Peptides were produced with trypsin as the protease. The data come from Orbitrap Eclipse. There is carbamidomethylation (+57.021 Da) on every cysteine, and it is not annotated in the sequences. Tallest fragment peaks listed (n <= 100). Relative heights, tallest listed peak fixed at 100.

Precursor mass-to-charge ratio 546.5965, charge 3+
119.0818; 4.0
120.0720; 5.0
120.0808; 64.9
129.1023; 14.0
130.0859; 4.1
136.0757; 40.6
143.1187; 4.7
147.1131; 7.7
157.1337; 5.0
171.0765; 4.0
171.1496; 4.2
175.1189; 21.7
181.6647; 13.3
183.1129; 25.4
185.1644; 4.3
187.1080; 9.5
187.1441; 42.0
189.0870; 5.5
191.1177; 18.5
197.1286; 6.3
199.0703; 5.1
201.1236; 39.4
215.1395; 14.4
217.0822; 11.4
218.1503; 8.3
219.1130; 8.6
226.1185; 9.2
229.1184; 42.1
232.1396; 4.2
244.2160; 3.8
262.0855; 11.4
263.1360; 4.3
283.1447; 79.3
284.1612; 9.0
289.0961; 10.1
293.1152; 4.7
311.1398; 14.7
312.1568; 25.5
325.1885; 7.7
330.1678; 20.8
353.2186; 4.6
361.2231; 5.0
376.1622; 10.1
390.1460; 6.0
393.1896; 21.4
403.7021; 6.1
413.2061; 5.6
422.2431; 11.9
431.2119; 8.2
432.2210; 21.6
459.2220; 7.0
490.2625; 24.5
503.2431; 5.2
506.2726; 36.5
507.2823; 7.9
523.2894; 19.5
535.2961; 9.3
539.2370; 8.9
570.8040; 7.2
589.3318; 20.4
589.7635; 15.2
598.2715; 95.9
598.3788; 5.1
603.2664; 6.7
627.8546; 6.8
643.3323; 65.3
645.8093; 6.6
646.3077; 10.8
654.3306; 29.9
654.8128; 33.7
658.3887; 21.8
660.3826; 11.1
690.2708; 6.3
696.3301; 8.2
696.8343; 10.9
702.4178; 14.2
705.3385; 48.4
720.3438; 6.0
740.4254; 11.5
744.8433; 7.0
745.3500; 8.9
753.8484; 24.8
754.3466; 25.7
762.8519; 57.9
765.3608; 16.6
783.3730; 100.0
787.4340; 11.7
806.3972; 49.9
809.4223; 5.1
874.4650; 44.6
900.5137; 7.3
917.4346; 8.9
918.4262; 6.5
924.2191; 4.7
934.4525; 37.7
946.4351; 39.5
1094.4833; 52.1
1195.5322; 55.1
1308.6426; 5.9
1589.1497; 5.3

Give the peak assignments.
Y immonium (136.0757) | y1+ (175.1189) | int TL-CO (187.1441) | int DT-CO (189.0870) | int TL-H2O (197.1286) | int DT-H2O (199.0703) | a2+ (201.1236) | int TL (215.1395) | int DT (217.0822) | b2+ (229.1184) | int TC (262.0855) | int CQ (289.0961) | b3-H2O+ (312.1568) | b3+ (330.1678) | y2-NH3+ (376.1622) | int TCQ (390.1460) | y2+ (393.1896) | y5++ (403.7021) | int DTLT (431.2119) | y6-NH3++ (459.2220) | y3+ (506.2726) | y7-NH3++ (539.2370) | y8-NH3++ (589.7635) | y8++ (598.2715) | y4+ (643.3323) | y9-H2O++ (645.8093) | y9++ (654.8128) | y10-H2O++ (696.3301) | y10-H2O++ isotope (696.8343) | y10++ (705.3385) | y11-H2O++ (753.8484) | y11-H2O++ isotope (754.3466) | y11++ (762.8519) | y5+ (806.3972) | y6-NH3+ (917.4346) | y6+ (934.4525) | y7+ (1094.4833) | y8+ (1195.5322)

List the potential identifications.
* IDTLTCQYHLW(diox)R: very likely, 90%

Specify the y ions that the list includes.
y1, y2, y3, y4, y5, y6, y7, y8, y9, y10 and y11.